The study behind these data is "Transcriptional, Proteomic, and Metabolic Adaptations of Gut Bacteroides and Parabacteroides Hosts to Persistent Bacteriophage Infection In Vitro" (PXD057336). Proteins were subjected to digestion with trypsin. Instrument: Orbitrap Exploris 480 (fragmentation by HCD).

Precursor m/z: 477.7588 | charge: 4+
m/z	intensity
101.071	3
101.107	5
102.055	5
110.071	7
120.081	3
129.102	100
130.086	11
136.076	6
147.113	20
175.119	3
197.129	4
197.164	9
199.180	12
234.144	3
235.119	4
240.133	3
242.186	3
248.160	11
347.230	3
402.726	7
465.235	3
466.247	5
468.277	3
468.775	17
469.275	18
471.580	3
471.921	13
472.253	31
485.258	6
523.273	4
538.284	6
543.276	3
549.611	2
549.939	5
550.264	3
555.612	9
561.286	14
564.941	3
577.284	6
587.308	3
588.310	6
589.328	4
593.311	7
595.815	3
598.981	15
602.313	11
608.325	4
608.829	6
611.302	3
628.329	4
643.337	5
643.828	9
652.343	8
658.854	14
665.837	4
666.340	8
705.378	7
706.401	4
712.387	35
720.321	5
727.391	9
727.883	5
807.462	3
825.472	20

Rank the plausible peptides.
  LLNNHLQTTSVNQNRR - 0.99

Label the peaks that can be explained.
imm Q (101.071) | imm H (110.071) | y1 (175.119) | a2 (199.180) | y12(3+) (485.258) | y13(3+) (523.273) | y9(2+) (538.284) | y14(3+) (561.286) | y10-18(2+) (593.311) | y15(3+) (598.981) | y10(2+) (602.313) | y11(2+) (658.854) | y12(2+) (727.391)
Probable co-eluting peptide: KQLEEVKDDLSK/3 at m/z 477.93, with y1 (147.113) | y2 (234.144) | y3 (347.230) | y5 (577.284) | b5 (628.329) | y6 (705.378)